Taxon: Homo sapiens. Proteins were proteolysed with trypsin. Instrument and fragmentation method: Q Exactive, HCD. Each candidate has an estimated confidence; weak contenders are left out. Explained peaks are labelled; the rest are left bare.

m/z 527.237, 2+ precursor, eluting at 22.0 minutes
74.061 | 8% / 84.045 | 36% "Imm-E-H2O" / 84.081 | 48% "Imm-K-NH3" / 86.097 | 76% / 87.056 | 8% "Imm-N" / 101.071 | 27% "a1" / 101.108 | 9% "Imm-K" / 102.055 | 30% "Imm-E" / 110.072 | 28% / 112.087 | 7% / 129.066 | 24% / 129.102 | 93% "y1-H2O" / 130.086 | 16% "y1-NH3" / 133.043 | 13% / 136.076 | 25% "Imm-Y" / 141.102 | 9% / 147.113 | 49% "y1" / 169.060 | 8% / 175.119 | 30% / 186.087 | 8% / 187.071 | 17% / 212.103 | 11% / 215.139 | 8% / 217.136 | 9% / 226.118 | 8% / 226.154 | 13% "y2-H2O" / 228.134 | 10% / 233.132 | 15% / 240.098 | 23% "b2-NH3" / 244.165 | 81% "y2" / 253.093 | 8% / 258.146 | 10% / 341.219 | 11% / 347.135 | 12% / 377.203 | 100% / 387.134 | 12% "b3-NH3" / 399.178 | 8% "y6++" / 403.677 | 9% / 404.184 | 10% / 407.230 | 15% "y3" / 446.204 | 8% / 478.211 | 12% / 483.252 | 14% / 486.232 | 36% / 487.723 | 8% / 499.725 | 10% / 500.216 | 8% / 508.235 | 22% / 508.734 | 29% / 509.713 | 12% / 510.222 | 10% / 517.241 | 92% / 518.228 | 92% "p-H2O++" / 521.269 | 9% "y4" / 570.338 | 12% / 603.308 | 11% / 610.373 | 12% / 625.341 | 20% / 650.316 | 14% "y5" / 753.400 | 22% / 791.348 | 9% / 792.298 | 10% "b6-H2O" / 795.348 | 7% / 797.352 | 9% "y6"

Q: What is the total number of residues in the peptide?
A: Its length is 8 residues.

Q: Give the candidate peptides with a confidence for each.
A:
1. QQM(+15.99)ENYPK - 0.99

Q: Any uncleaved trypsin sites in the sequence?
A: No site was missed.